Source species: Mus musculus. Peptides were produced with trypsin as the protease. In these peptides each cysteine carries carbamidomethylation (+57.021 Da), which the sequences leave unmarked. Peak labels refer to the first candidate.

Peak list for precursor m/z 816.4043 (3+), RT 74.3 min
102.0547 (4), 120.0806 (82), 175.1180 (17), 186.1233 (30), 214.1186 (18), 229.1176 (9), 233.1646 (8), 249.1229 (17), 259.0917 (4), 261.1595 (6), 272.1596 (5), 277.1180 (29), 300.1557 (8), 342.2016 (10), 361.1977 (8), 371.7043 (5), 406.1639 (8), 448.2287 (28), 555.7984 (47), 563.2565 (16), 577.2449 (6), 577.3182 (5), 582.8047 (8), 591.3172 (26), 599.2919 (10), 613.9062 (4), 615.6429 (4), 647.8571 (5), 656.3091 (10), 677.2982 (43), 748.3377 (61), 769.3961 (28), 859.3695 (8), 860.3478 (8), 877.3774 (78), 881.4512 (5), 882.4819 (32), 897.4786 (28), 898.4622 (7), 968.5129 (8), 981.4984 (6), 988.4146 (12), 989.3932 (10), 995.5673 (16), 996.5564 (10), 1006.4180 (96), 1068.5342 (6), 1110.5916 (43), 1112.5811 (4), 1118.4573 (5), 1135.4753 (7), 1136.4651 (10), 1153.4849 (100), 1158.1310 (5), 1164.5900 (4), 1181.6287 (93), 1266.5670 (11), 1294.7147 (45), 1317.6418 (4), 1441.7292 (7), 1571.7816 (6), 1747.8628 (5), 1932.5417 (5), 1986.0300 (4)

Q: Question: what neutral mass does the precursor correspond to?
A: Multiplying (m/z − 1.00728) by 3 gives a neutral mass of 2446.191 Da.

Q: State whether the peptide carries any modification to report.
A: None to report.

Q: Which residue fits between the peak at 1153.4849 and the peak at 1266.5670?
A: The residue mass of leucine or isoleucine (L/I) is 113.0841, which matches the gap of 113.0821.

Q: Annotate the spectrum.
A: 102.0547 (imm(E)), 120.0806 (imm(F)), 175.1180 (y_1), 186.1233 (a_2), 214.1186 (b_2), 229.1176 (internal LD), 233.1646 (internal LF-CO), 249.1229 (internal TF), 259.0917 (internal EE), 261.1595 (internal LF), 277.1180 (internal FE), 300.1557 (internal LDA), 342.2016 (internal LLD), 361.1977 (y_2), 448.2287 (y_3), 555.7984 (b_10^2), 563.2565 (y_4), 577.2449 (y_9^2), 582.8047 (b_11-NH3^2), 591.3172 (b_11^2), 599.2919 (b_5), 647.8571 (b_12^2), 656.3091 (b_6), 677.2982 (y_5), 748.3377 (y_6), 769.3961 (b_7), 859.3695 (y_7-H2O), 860.3478 (y_7-NH3), 877.3774 (y_7), 882.4819 (b_8), 988.4146 (y_8-H2O), 989.3932 (y_8-NH3), 995.5673 (b_9), 1006.4180 (y_8), 1110.5916 (b_10), 1135.4753 (y_9-H2O), 1136.4651 (y_9-NH3), 1153.4849 (y_9), 1164.5900 (b_11-NH3), 1181.6287 (b_11), 1266.5670 (y_10), 1294.7147 (b_12)

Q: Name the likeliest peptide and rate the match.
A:
1. NVTFHGILLDALFEEANDSWR 99%

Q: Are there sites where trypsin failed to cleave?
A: No, none.

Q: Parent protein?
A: Fatty acid synthase (Fasn, P19096), residues 1781 to 1801.

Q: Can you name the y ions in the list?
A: y1, y2, y3, y4, y5, y6, y7, y8, y9 and y10.